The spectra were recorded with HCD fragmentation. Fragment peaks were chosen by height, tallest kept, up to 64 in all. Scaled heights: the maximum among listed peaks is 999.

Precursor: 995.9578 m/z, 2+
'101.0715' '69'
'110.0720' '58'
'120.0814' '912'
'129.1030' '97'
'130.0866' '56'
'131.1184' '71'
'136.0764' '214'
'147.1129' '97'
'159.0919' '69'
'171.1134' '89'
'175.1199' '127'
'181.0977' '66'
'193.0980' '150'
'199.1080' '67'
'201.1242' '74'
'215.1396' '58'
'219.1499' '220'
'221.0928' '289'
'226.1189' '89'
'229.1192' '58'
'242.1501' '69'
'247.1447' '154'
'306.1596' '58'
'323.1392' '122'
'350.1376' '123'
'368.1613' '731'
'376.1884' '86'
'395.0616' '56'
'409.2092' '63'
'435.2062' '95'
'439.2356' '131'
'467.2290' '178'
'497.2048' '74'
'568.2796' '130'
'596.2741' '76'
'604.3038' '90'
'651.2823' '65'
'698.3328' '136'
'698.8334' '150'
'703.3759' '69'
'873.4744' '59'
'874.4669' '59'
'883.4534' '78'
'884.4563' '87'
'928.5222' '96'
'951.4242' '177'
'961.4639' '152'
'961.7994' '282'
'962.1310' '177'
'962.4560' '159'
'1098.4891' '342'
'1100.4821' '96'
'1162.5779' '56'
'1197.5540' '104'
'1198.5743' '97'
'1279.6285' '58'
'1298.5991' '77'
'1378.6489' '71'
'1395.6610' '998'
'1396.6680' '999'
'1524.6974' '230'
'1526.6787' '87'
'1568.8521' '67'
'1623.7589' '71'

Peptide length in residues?
17 residues.

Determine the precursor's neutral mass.
1989.901 Da. Working: subtract the proton mass 1.00728 from the m/z, then multiply by 2.

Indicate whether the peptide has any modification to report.
Yes, specifically deamidation on Q5.

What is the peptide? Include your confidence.
  GYFVQ[Deamidated]PTVFSNVTDEMR: confident

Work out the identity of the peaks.
y(1) 175.1199, y(2) 306.1596, y(3) 435.2062, y(5) 651.2823, y(8) 951.4242, y(9) 1098.4891, y(10) 1197.5540, y(11) 1298.5991, y(12) 1395.6610, y(12)^2 698.3328, y(13) 1524.6974, y(14) 1623.7589, b(2) 221.0928, b(3) 368.1613, b(4) 467.2290, b(5) 596.2741, y(12)-NH3 1378.6489, a(2) 193.0980, a(4) 439.2356, a(5) 568.2796, internal PT-CO 171.1134, internal PT-H2O 181.0977, internal PT 199.1080, internal TV 201.1242, internal FV-CO 219.1499, internal VQ[Deamidated] 229.1192, internal FV 247.1447, internal FVQ[Deamidated] 376.1884, immonium F 120.0814, immonium Y 136.0764, y(12)^2 M+1 698.8334, y(12) M+1 1396.6680

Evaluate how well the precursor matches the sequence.
Taking 995.9644 as the calculated m/z, the error equals -6.6 ppm.